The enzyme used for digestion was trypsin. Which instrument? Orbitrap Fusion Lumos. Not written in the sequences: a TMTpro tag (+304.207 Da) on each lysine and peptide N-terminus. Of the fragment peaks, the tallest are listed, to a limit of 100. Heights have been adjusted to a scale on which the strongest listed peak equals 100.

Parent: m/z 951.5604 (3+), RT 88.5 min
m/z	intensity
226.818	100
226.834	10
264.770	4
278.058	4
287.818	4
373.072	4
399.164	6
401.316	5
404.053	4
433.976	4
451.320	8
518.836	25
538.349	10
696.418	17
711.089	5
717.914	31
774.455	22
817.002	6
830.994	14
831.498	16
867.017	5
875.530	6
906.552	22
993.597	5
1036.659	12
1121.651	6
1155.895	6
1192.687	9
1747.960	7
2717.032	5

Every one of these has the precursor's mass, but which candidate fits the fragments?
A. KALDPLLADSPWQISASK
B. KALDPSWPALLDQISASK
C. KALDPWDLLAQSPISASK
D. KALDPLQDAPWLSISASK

Answer C: KALDPWDLLAQSPISASK. For the b and y ions, the match counts are 6 for A, 5 for B, 12 for C and 5 for D.

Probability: 0.99
Labelled peaks: DPW internal 399.164; y1 451.320; b4++ 518.836; y2 538.349; y4 696.418; b7++ 717.914; b8++ 774.455; b9++ 830.994; b9++ isotope 831.498; y6 906.552; y7 993.597; b4 1036.659; y8 1121.651; y9 1192.687